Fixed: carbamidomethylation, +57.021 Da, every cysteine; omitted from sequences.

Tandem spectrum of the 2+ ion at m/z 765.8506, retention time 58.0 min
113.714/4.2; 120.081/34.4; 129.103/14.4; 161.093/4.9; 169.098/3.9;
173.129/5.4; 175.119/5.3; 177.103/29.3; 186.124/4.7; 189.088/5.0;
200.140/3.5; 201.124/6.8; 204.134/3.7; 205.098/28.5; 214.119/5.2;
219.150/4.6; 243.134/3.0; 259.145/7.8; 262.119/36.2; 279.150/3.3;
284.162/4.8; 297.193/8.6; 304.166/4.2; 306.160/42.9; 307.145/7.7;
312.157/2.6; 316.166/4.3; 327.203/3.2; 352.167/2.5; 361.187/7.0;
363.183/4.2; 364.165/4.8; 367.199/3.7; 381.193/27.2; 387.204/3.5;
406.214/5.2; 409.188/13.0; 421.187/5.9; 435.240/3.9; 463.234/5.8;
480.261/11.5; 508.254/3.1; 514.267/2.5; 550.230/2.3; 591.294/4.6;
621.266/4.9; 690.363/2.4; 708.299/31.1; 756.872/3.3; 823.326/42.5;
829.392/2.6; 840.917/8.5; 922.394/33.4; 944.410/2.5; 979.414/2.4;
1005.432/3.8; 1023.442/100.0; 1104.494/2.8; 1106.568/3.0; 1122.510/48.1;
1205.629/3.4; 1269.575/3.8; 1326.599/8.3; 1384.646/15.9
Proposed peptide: GFGFVTVDSAEDMR (0.99)
Chemical formula: C66H99N17O23S
Precursor error: +3.0 ppm
Matched intensity: 75%
Bonds covered: 12 of 13
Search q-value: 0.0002
Precursor neutral mass: 1529.687 Da
Residues whose order the peaks leave open: G1-F2
Ion assignments: y9 (1023.442), y10 (1122.510), y2 (306.160), y7 (823.326), b3 (262.119), Imm-F (120.081), y8 (922.394), y6 (708.299), a2 (177.103), b2 (205.098), a4 (381.193), b4 (409.188), a5 (480.261), y12 (1326.599), int VT (201.124), y3 (421.187), int VT-CO (173.129), y1 (175.119), y5 (621.266), b6-H2O (591.294), int GFV (304.166), y9-H2O (1005.432), y11 (1269.575), b5 (508.254), y10-H2O (1104.494), int FGF (352.167), b7-H2O (690.363), y4 (550.230)

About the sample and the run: Source organism: Actinia fragacea. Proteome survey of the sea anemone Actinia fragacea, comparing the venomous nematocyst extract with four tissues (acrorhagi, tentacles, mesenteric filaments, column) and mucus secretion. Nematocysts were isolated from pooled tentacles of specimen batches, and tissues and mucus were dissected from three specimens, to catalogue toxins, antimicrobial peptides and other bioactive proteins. The digest was prepared with trypsin. Spectra were acquired by HCD fragmentation; the instrument was Q Exactive HF.